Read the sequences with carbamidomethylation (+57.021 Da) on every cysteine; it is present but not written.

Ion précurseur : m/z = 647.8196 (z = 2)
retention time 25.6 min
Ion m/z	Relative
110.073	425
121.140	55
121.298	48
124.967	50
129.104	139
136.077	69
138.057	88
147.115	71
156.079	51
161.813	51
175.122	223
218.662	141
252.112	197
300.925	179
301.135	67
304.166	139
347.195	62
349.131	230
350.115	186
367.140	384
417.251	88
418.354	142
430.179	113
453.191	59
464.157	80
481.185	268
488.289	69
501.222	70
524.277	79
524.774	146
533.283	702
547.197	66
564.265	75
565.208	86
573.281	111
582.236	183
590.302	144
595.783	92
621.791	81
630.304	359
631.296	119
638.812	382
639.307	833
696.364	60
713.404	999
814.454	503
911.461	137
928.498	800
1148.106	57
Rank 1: DNHNTPQAIER, almost certain
Monoisotopic mass: 1293.6062 Da | Precursor error: +14.3 ppm | Intensity explained: 74% | Bond coverage: 9 of 10 | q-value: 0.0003 | Source protein: GNAT family N-acetyltransferase (RAK27_00005, A0AAW9JWF8) | Position in protein: 45-55 | Protein's organism: Carnobacterium maltaromaticum
Peak identities: 110.073 (H immonium); 175.122 (y1+); 252.112 (internal NH); 304.166 (y2+); 349.131 (b3-H2O+); 350.115 (b3-NH3+); 367.140 (b3+); 417.251 (y3+); 453.191 (a4+); 464.157 (b4-NH3+); 481.185 (b4+); 488.289 (y4+); 524.277 (y9-H2O++); 524.774 (y9-NH3++); 533.283 (y9++); 565.208 (b5-NH3+); 582.236 (b5+); 590.302 (y10++); 638.812 (precursor-H2O++); 639.307 (precursor-NH3++); 713.404 (y6+); 814.454 (y7+); 928.498 (y8+)

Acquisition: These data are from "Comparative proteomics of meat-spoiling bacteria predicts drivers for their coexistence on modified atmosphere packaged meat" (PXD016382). Sample conditions: material: bacterial cells; medium: meat simulation medium; time: exponential growth phase. Digest: trypsin. The instrument in this experiment was Q Exactive HF-X; ions were fragmented by HCD.